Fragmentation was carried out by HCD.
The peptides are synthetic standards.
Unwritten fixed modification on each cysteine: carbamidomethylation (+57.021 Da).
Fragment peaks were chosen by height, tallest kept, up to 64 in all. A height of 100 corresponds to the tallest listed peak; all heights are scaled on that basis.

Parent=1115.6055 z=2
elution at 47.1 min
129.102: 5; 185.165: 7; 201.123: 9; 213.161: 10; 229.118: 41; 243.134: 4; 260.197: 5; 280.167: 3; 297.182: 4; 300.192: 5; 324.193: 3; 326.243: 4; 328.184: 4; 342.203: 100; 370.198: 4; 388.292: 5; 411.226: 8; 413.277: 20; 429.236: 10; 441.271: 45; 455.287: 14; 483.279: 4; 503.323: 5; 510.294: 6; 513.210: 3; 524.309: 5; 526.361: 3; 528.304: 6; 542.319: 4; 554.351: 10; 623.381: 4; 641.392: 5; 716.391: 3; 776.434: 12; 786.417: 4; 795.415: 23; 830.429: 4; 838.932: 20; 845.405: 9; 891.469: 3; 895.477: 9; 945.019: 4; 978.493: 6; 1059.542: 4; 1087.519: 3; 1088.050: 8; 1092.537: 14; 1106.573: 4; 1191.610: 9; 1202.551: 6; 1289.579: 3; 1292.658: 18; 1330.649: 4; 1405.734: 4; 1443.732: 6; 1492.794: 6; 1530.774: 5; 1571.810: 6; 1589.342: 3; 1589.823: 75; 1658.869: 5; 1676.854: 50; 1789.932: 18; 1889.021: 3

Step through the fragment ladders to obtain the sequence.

Charge 2+ and m/z 1115.6055 put the neutral mass of the precursor at 2229.196 Da.

y ladder as read from the C-terminus, with water plus a proton (19.018) as the base:
y2 260.197: +241.179 = maybe K + L/I; order not shown
y3 388.292: +128.095 = K
y4 503.323: +115.031 = D
y6 776.434: +273.111 = maybe C(+57.02) + L/I, or S + W; order not shown
y7 891.469: +115.035 = D
y8 978.493: +87.024 = S
y9 1092.537: +114.044 = N
y10 1191.610: +99.073 = V
y11 1292.658: +101.048 = T
y12 1405.734: +113.076 = L/I
y14 1589.823: +184.089 = maybe P + S; order not shown
y15 1676.854: +87.031 = S
y16 1789.932: +113.078 = L/I
Difference between MH+ and the last y ion: 440.27 = an unassigned stretch

b series from the N-terminal end, starting value H+ (1.007):
b2 229.118: +228.111 = maybe D + L/I, or E + V, or M + P; order not shown
b3 342.203: +113.085 = L/I
b4 441.271: +99.068 = V
b5 554.351: +113.080 = L/I
b6 641.392: +87.041 = S

The steps fix [gap 228.111]LVLS[gap 184.089]LTVNSD[gap 273.111]DK[gap 241.179], where a mass stands for residues that they leave open. Mass does not tell L from I, so L stands for either.

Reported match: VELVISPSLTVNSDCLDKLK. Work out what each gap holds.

228.111: VE, 228.111 by calculation
184.089: PS, 184.085 by calculation
273.111: C[Carbamidomethyl]L, 273.115 by calculation
241.179: LK, 241.179 by calculation
The whole peptide comes to 2229.193 Da, against 2229.196 measured.

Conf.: very strong, 99%
Identified fragments: y2 (260.197), y3 (388.292), y4 (503.323), y6 (776.434), y7 (891.469), y8 (978.493), y9 (1092.537), y10 (1191.610), y11 (1292.658), y12 (1405.734), y14 (1589.823), y14 2+ (795.415), y15 (1676.854), y15 2+ (838.932), y16 (1789.932), y16 2+ (895.477), y17 (1889.021), y17 2+ (945.019), b2 (229.118), b3 (342.203), b4 (441.271), b5 (554.351), b6 (641.392), y1-H2O (129.102), y14-H2O (1571.810), y14-H2O 2+ (786.417), b3-H2O (324.193), b6-H2O (623.381), a2 (201.123), a4 (413.277), a5 (526.361), internal-LV-CO (185.165), internal-LV (213.161), internal-EL (243.134), internal-VIS (300.192), internal-LVI (326.243), internal-ELVI (455.287)